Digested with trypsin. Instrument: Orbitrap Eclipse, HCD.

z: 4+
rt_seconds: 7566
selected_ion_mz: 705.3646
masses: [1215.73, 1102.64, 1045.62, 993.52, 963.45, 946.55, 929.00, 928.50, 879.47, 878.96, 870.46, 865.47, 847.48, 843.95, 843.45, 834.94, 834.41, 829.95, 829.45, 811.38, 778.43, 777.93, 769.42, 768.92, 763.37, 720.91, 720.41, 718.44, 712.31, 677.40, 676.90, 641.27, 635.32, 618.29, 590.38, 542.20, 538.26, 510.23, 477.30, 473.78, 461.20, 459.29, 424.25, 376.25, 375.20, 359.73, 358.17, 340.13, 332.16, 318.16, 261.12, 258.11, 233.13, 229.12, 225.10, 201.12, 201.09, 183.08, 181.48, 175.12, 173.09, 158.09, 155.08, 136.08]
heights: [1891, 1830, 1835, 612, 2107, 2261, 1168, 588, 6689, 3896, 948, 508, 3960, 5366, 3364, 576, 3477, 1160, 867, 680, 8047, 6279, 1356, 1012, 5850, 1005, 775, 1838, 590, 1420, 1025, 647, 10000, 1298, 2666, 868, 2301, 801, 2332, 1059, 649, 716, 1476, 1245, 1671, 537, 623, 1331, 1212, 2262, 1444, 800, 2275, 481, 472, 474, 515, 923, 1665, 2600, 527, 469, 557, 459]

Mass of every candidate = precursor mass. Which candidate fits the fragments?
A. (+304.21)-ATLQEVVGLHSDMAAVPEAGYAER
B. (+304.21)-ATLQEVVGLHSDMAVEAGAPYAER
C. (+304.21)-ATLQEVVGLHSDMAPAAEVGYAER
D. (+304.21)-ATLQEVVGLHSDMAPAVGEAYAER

(B)

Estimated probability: 99%
Annotated peaks: y5+ at 635.32 | b12++ iso1 at 778.43 | b14++ iso1 at 879.47 | b12++ at 777.93 | y7+ at 763.37 | b13++ iso1 at 843.95 | b5+ at 847.48 | b14++ at 878.96 | y8+ at 834.41 | b13++ at 843.45 | b3+ at 590.38 | y1+ at 175.12 | b2+ at 477.30 | y4+ at 538.26 | y5++ at 318.16 | b6+ at 946.55 | y9+ at 963.45 | b9+ at 1215.73 | b4+ at 718.44 | b7+ at 1045.62 | b8+ at 1102.64 | y3+ at 375.20 | y4-NH3++ at 261.12 | b10++ iso1 at 677.40 | b12-H2O++ iso1 at 769.42 | internal-HSD at 340.13 | y5-NH3+ at 618.29 | b1+ at 376.25 | internal-APY at 332.16 | b15++ iso1 at 929.00 | b10++ at 676.90 | b12-H2O++ at 768.92 | b11++ iso1 at 720.91 | internal-EA-H2O at 183.08 | internal-QE at 258.11 | b11++ at 720.41 | b2-H2O+ at 459.29 | internal-PYAE at 461.20 | y3-NH3+ at 358.17 | b15++ at 928.50 | b13-NH3++ at 834.94 | internal-EA-CO at 173.09 | internal-EA at 201.09 | internal-EV at 229.12 | internal-EV-CO at 201.12 | internal-HS at 225.10 | y1-NH3+ at 158.09 | imm Y at 136.08